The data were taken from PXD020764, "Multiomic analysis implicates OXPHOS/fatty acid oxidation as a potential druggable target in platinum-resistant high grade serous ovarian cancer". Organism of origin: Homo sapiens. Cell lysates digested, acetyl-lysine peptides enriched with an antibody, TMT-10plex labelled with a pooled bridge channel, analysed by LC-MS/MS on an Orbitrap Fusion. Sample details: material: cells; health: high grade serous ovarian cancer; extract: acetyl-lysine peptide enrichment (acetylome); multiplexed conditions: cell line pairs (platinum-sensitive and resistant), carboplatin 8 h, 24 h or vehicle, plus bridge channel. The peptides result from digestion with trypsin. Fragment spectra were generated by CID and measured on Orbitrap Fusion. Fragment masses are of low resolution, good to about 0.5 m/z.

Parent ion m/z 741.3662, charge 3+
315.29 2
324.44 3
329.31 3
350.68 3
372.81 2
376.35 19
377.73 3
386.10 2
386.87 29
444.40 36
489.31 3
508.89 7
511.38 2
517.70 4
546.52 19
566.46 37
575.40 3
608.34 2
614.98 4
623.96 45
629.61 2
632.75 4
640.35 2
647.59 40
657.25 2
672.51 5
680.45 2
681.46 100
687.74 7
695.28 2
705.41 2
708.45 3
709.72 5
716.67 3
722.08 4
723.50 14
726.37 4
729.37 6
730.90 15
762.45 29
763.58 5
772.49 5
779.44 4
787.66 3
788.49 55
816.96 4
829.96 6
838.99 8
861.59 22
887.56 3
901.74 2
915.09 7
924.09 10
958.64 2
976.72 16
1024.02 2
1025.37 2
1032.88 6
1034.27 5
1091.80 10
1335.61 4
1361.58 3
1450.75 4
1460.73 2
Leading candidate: [TMT6plex]-RAAEDDEDDDVDTK[Acetyl]K[TMT6plex]
Confidence: confident, 99%
PTMs: a TMT 6/10/11-plex tag on the N-terminus, acetylation on K14 and a TMT 6/10/11-plex tag on K15
Mass error: +0.7 ppm
Cleavages seen: 9 of 14
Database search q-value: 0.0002
Protein match: Prothymosin alpha (PTMA, P06454)
Location: 90-104
Species: Homo sapiens
Precursor neutral mass: 2221.077 Da
Peak identities: [(324.44, "y3(2+)"), (376.35, "y1"), (386.87, "b5(2+)"), (444.40, "b6(2+)"), (508.89, "b7(2+)"), (511.38, "b3-NH3"), (546.52, "y2 or y7(2+)"), (566.46, "b8(2+)"), (623.96, "b9(2+)"), (647.59, "y3"), (681.46, "b10(2+)"), (730.90, "b11(2+)"), (762.45, "y4"), (763.58, "y4 M+1"), (772.49, "b5"), (788.49, "b12(2+)"), (861.59, "y5"), (887.56, "b6"), (924.09, "b14(2+)"), (958.64, "y6-H2O"), (976.72, "y6"), (1091.80, "y7"), (1361.58, "b10"), (1450.75, "y10"), (1460.73, "b11")]